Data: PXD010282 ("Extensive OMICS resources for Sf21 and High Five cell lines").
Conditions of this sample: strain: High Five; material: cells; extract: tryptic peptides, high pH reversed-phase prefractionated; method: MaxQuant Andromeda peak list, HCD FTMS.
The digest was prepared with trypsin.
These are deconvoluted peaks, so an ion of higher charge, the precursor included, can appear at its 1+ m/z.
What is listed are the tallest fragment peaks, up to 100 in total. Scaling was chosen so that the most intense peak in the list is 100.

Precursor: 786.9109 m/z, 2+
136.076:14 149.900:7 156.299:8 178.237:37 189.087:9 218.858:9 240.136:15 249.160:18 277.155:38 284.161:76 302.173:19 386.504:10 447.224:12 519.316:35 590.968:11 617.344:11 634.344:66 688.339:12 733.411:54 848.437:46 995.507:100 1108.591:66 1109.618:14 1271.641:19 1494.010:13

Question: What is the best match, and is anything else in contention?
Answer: STLYLFDVDGTLTK
Certainty: very high, 99%
Competing matches: none in contention

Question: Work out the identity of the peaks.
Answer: 136.08 is imm. Y | 189.09 is b2+ | 249.16 is internal-LY-CO | 277.16 is internal-LY | 284.16 is b3-H2O+ | 302.17 is b3+ | 447.22 is b4-H2O+ | 519.32 is y5+ | 634.34 is y6+ | 733.41 is y7+ | 848.44 is y8+ | 995.51 is y9+ | 1108.59 is y10+ | 1271.64 is y11+

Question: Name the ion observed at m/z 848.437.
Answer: The peak at m/z 848.437 belongs to y8+, i.e. the last 8 residues (DVDGTLTK), charge 1+.

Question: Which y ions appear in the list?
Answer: y5, y6, y7, y8, y9, y10 and y11.